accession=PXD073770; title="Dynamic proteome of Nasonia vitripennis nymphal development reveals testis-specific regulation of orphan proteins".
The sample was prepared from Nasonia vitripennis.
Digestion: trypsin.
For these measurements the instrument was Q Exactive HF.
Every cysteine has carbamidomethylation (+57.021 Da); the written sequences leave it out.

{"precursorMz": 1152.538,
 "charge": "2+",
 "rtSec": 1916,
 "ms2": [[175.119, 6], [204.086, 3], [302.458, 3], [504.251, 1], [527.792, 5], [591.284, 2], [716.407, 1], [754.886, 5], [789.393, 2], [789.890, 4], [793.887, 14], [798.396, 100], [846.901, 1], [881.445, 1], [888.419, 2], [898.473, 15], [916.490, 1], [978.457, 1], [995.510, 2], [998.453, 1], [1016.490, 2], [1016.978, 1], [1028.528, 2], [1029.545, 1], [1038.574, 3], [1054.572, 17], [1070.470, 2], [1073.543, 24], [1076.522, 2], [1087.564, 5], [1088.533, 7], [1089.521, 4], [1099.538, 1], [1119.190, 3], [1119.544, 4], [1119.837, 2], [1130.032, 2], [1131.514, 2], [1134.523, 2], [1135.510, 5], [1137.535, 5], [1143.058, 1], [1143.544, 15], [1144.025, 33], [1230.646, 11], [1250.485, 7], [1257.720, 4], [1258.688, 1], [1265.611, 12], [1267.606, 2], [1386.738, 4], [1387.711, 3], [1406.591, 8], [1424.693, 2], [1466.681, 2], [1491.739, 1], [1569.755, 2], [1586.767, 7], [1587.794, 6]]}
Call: SANSFSDSPQGGDRPPLSSQGGR [0.90]
Modifications: none; Elemental formula: C93H146N32O37; Monoisotopic mass: 2303.0527 Da; Explained intensity: 52%; Bonds covered: 7 of 22
Assignments: 175.119 y(1) | 504.251 y(5) | 591.284 y(6) | 898.473 y(9) | 1054.572 y(10) | 754.886 y(15)^2 | 798.396 y(16)^2 | 1250.485 b(13) | 1406.591 b(14) | 881.445 y(9)-17 | 1491.739 y(15)-17 | 789.393 y(16)-18^2 | 789.890 y(16)-17^2 | 846.901 y(17)-18^2 | 1144.025 prec-17^2